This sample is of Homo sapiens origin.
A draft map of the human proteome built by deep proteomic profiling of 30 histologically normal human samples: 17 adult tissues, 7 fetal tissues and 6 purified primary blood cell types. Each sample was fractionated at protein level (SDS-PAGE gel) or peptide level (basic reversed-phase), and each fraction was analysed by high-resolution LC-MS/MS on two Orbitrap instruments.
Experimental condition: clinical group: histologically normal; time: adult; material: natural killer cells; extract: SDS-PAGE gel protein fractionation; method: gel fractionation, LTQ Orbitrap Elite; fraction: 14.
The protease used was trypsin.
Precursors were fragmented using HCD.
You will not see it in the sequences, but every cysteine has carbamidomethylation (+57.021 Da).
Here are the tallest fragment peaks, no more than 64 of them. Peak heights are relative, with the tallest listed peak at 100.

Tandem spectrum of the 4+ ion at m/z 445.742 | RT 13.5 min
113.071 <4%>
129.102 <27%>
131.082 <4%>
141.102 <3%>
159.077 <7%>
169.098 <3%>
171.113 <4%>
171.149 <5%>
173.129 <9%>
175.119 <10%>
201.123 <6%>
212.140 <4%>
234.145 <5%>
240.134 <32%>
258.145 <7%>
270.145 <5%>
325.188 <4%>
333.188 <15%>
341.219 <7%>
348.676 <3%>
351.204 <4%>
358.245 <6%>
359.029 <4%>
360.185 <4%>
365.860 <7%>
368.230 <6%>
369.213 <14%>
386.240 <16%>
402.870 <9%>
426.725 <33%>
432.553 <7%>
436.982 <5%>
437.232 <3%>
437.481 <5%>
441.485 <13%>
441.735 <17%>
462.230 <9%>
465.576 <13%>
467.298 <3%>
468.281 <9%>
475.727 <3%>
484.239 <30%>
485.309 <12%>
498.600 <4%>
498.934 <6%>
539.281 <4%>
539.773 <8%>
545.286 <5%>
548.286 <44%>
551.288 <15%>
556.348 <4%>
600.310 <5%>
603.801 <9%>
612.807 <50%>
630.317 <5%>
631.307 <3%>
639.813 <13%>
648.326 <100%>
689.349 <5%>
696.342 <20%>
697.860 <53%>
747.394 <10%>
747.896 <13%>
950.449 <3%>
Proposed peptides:
1) KGTVVAEKDRPHEGTR: very strong, 99%
Chemical formula: C74H126N26O25
Bond coverage: 12 of 15
Source protein: Coronin-1A (CORO1A, P31146)
Taxon: Homo sapiens
Order not shown by the fragments: G2-T3, P11-H12, G14-T15
Ion assignments: y1+ +R at 175.119 | y3+ +GT at 333.188 | y4+ +E at 462.230 | y6+ +PH at 696.342 | y6++ at 348.676 | y7++ +R at 426.725 | y8++ +D at 484.239 | y9++ +K at 548.286 | y9+++ at 365.860 | y10++ +E at 612.807 | y11++ +A at 648.326 | y11+++ at 432.553 | y12++ +V at 697.860 | y12+++ at 465.576 | y13++ +V at 747.394 | y13+++ at 498.600 | y15+++ +GT at 551.288 | b4+ at 386.240 | b5+ +V at 485.309 | b6+ +A at 556.348 | y8-NH3+ at 950.449 | y8-NH3++ at 475.727 | y9-H2O++ at 539.281 | y9-NH3++ at 539.773 | y10-H2O++ at 603.801 | y11-NH3++ at 639.813 | y12-NH3++ at 689.349 | b2-NH3+ at 169.098 | b3-NH3+ at 270.145 | b4-H2O+ at 368.230 | b4-NH3+ at 369.213 | b5-H2O+ at 467.298 | b5-NH3+ at 468.281 | a4+ at 358.245 | precursor-NH3++++ at 441.485 | internal-GT-CO at 131.082 | internal-GT at 159.077 | internal-VA at 171.113 | internal-TV-CO at 173.129 | internal-TV at 201.123 | internal-EK-H2O at 240.134 | internal-EK at 258.145 | precursor-NH3++++ isotope at 441.735 | y13+++ isotope at 498.934 | y13++ isotope at 747.896